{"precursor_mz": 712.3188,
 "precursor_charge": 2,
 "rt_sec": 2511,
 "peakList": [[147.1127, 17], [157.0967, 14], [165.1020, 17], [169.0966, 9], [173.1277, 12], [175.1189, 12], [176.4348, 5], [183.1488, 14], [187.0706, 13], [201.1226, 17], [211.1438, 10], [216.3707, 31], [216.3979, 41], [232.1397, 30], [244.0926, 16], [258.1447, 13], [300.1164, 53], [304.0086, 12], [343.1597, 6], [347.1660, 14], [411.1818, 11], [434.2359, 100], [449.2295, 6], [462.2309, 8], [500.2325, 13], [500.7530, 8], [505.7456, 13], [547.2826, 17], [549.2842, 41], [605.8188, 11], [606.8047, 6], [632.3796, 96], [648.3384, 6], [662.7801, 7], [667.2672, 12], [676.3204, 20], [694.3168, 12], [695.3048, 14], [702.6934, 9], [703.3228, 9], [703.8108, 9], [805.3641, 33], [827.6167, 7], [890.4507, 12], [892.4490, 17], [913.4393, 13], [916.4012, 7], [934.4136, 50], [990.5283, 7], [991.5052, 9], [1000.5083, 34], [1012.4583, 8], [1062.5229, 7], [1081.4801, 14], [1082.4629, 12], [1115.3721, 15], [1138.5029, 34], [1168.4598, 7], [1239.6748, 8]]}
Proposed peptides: {"VGEGFEEETVDGR": 0.99}
Matched intensity: 28%; Cleavages seen: 11 of 12; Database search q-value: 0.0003; From protein: Cellular retinoic acid-binding protein 1 (CRABP1, P62964); Species: Bos taurus; Precursor neutral mass: 1422.623 Da; Residues whose order the peaks leave open: T9-V10
Peak annotations: {"y8": 934.41, "y10": 1138.50, "y7": 805.36, "y2": 232.14, "y6": 676.32, "y5": 547.28, "int GEG": 244.09, "b2": 157.10, "y3": 347.17, "y9": 1081.48, "a3": 258.14, "y1": 175.12, "precursor-NH3 2+": 703.81, "precursor-H2O 2+": 703.32, "y8-H2O": 916.40, "y12 2+": 662.78, "b4": 343.16}

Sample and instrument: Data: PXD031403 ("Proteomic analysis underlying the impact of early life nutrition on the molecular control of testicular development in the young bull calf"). The biological source of the sample is Bos taurus. Proteolysis was carried out with trypsin. Fragmentation by HCD; spectra measured on Q Exactive.